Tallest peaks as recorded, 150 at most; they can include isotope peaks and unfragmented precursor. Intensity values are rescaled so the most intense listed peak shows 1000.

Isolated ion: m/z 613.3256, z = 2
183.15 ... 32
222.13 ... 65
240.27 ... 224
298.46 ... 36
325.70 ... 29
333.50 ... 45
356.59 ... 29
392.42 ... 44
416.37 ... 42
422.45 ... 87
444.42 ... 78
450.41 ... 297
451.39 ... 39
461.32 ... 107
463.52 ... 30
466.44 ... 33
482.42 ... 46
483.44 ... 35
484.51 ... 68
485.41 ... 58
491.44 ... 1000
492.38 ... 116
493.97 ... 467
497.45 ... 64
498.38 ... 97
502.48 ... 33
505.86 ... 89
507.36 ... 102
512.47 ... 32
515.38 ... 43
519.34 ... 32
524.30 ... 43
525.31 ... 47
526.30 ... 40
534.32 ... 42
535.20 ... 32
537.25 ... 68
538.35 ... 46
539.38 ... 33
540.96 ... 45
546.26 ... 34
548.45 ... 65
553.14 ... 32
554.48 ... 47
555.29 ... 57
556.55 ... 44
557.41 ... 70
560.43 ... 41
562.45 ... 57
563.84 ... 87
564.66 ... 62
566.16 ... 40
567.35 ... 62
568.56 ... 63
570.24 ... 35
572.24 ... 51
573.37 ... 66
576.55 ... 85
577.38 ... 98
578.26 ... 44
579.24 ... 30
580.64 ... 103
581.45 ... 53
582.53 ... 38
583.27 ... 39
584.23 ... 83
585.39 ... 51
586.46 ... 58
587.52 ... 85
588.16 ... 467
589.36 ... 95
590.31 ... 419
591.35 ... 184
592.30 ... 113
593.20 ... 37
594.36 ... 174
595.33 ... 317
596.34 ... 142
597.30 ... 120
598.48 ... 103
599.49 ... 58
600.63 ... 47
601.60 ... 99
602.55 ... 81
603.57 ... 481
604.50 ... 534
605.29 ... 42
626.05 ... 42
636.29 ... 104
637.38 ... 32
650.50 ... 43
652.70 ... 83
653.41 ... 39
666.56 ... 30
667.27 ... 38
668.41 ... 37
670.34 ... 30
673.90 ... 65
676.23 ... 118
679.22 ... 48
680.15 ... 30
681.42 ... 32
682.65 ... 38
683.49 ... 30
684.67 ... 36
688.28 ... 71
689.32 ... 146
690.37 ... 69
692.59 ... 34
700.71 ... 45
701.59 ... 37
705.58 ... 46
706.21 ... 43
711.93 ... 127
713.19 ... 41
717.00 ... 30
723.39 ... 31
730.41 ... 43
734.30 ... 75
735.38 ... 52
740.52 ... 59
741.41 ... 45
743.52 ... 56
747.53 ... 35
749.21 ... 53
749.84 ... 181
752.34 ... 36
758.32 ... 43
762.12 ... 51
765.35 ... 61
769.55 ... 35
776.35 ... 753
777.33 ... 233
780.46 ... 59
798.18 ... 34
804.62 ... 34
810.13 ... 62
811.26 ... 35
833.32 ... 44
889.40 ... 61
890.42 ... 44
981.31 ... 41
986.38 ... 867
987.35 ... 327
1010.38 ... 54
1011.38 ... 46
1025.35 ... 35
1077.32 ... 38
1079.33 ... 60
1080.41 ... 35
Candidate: (pyro)-QKPISVEQGEK
How sure: very strong
Other candidates: none found
Modified residues: cyclisation to pyroglutamate on the N-terminus
Calculated monoisotopic mass: 1224.6350 Da
Bonds covered: 5 of 10
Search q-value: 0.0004
Protein match: Cdc42 homolog (BEMITA_LOCUS1476, A0A9P0A164)
Protein positions: 134-144
Precursor neutral mass: 1224.637 Da
Order not shown by the fragments: Q1-K2, P3-I4, Q8-K11
Explained peaks: 461.32 (y4), 590.31 (y5), 689.32 (y6), 776.35 (y7), 986.38 (y9), 493.97 (y9^2), 240.27 (b2), 450.41 (b4), 537.25 (b5), 636.29 (b6), 765.35 (b7), 222.13 (b2-H2O), 519.34 (b5-H2O), 604.50 (p-H2O^2), 451.39 (b4 M+1), 591.35 (y5 M+1), 637.38 (b6 M+1), 690.37 (y6 M+1), 777.33 (y7 M+1), 987.35 (y9 M+1)

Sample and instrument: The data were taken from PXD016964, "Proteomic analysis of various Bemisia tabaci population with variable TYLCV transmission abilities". Sample: Bemisia tabaci. The enzyme used for digestion was trypsin. The experiment used LTQ Orbitrap Velos as its mass spectrometer. Fragments were measured at unit resolution, so match them within 0.5 m/z.